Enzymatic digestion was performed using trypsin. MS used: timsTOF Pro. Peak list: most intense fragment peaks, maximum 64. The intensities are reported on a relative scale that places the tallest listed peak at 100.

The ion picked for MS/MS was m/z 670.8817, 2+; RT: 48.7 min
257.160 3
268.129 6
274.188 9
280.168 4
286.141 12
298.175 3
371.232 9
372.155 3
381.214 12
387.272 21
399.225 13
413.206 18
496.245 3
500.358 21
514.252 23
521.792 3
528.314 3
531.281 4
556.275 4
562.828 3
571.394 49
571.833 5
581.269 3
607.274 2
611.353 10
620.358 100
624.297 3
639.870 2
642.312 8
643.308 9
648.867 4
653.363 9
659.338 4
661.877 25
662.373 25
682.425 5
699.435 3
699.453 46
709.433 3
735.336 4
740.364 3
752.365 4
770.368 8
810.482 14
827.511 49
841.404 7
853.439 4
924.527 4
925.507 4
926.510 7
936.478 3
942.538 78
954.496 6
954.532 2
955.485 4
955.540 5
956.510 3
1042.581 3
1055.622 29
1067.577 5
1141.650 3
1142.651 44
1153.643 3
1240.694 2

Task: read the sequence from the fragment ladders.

The precursor's neutral mass is 1339.749 Da, given m/z 670.8817 and charge 2+.

y series, C-terminal residue first, counted from water plus a proton (19.018):
y2 274.188: +255.170 = a gap (could be R + V, in either order)
y3 387.272: +113.084 = L/I
y4 500.358: +113.086 = L/I
y5 571.394: +71.036 = A
y6 699.453: +128.059 = Q
y7 827.511: +128.058 = Q
y8 942.538: +115.027 = D
y9 1055.622: +113.084 = L/I
y10 1142.651: +87.029 = S
End of the y ladder to MH+: 198.11 = a gap (could be P + T, in either order)

Series: b; read from: N-terminus; start: a proton (1.007):
b? 286.141: +285.134 = a gap (could be E + R, or V + W, in either order)
b? 399.225: +113.084 = L/I
b? 514.252: +115.027 = D
b? 642.312: +128.060 = Q
b? 770.368: +128.056 = Q
b? 841.404: +71.036 = A
b? 954.496: +113.092 = L/I
b? 1067.577: +113.081 = L/I
Final b -> MH+ less water: 255.17 = a gap (could be R + V, in either order)

Partial sequence: <198.11>SLDQQALL<255.170>. Leu and Ile weigh the same, so both are written L.

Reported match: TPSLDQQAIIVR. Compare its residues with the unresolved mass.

TP accounts for the 198.11 gap (calc. 198.100).
VR accounts for the 255.170 gap (calc. 255.170).
Its calculated mass is 1339.746 Da, and the precursor gives 1339.749.

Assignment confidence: 0.99
Fragment annotation: 274.188 [y2] | 387.272 [y3] | 500.358 [y4] | 571.394 [y5] | 699.453 [y6] | 827.511 [y7] | 942.538 [y8] | 1055.622 [y9] | 528.314 [y9++] | 1142.651 [y10] | 571.833 [y10++] | 620.358 [y11++] | 286.141 [b3] | 399.225 [b4] | 514.252 [b5] | 642.312 [b6] | 770.368 [b7] | 841.404 [b8] | 954.496 [b9] | 1067.577 [b10] | 257.160 [y2-NH3] | 682.425 [y6-NH3] | 810.482 [y7-NH3] | 924.527 [y8-H2O] | 925.507 [y8-NH3] | 562.828 [y10-H2O++] | 611.353 [y11-H2O++] | 268.129 [b3-H2O] | 381.214 [b4-H2O] | 496.245 [b5-H2O] | 624.297 [b6-H2O] | 752.365 [b7-H2O] | 936.478 [b9-H2O] | 371.232 [a4] | 661.877 [precursor-H2O++] | 662.373 [precursor-NH3++] | 280.168 [int. PSL-H2O] | 298.175 [int. PSL] | 372.155 [int. DQQ] | 413.206 [int. PSLD]